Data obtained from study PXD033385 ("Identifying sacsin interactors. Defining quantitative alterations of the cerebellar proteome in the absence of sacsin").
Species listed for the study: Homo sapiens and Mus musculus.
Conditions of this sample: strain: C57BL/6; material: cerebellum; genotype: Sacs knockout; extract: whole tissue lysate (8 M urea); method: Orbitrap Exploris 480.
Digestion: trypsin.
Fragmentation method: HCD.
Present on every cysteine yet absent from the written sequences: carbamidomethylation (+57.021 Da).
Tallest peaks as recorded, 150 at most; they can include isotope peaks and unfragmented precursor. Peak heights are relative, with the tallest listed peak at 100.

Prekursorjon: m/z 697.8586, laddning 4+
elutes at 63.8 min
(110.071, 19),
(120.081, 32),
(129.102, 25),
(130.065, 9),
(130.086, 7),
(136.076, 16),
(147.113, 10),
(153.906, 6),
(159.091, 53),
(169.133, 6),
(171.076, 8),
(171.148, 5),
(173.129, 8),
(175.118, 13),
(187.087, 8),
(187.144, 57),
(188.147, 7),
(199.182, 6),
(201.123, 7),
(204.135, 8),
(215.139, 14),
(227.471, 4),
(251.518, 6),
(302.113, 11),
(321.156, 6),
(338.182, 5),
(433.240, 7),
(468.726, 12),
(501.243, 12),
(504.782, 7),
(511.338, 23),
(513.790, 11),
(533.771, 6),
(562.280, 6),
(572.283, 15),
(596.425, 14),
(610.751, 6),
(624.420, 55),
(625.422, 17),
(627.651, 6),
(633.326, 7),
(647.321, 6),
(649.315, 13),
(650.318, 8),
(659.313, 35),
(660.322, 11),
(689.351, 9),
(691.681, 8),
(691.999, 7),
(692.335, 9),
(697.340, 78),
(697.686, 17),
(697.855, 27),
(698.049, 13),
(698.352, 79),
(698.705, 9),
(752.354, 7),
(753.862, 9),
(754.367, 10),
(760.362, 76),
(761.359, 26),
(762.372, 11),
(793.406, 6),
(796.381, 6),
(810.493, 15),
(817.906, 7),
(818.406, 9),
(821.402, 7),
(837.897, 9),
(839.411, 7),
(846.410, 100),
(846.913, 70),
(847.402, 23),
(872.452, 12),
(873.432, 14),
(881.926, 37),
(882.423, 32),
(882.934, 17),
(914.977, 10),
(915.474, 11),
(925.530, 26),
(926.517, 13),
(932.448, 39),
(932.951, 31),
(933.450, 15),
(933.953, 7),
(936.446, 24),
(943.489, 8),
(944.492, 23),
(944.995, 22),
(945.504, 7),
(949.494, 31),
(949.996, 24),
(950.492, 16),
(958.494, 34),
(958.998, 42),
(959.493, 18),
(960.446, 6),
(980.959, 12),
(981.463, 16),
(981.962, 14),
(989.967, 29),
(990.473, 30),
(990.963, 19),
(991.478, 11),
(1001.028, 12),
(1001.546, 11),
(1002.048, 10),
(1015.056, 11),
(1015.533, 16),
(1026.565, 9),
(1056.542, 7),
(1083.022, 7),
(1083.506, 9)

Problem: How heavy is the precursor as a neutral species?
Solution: 2787.405 Da, calculated as (m/z − 1.00728) × 4.

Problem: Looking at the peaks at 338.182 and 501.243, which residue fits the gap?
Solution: Taking the difference yields 163.061, in agreement with tyrosine (Y), residue mass 163.063.

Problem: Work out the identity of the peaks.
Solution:
  120.081 imm F
  136.076 imm Y
  159.091 imm W
  173.129 int. SI-CO
  175.118 y(1)+
  187.144 int. IT-CO
  188.147 int. IT-CO isotope
  201.123 int. SI
  215.139 int. IT
  302.113 int. WD
  321.156 y(2)-NH3+
  338.182 y(2)+
  501.243 y(3)+
  504.782 b(8)-H2O++
  511.338 b(4)+
  513.790 b(8)++
  572.283 y(4)+
  596.425 a(5)+
  624.420 b(5)+
  625.422 b(5)+ isotope
  633.326 b(11)-NH3++
  659.313 y(5)+
  660.322 y(5)+ isotope
  689.351 y(11)++
  697.855 parent++++
  753.862 y(12)++
  754.367 y(12)++ isotope
  760.362 y(6)+
  761.359 y(6)+ isotope
  810.493 b(6)+
  817.906 y(13)++
  818.406 y(13)++ isotope
  837.897 y(14)-NH3++
  846.410 y(14)++
  846.913 y(14)++ isotope
  873.432 y(7)+
  881.926 y(15)++
  882.423 y(15)++ isotope
  914.977 b(15)++
  915.474 b(15)++ isotope
  925.530 b(7)+
  932.448 y(16)++
  932.951 y(16)++ isotope
  933.450 y(16)++ 2nd isotope
  933.953 y(16)++ 3rd isotope
  949.494 b(16)-H2O++
  949.996 b(16)-H2O++ isotope
  950.492 b(16)-H2O++ 2nd isotope
  958.494 b(16)++
  958.998 b(16)++ isotope
  959.493 b(16)++ 2nd isotope
  980.959 y(17)-H2O++
  981.463 y(17)-NH3++
  981.962 y(17)-NH3++ isotope
  989.967 y(17)++
  990.473 y(17)++ isotope
  1026.565 b(8)+
  1056.542 b(18)-H2O++
  1083.022 y(18)++

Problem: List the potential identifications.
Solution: IRLQIWDTAGQERFNSITSAYYR (0.99)

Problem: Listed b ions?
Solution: b4, b5, b6, b7, b8, b15 and b16.

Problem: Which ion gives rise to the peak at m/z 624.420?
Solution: The peak at m/z 624.420 belongs to b(5)+, i.e. the first 5 residues (IRLQI), charge 1+.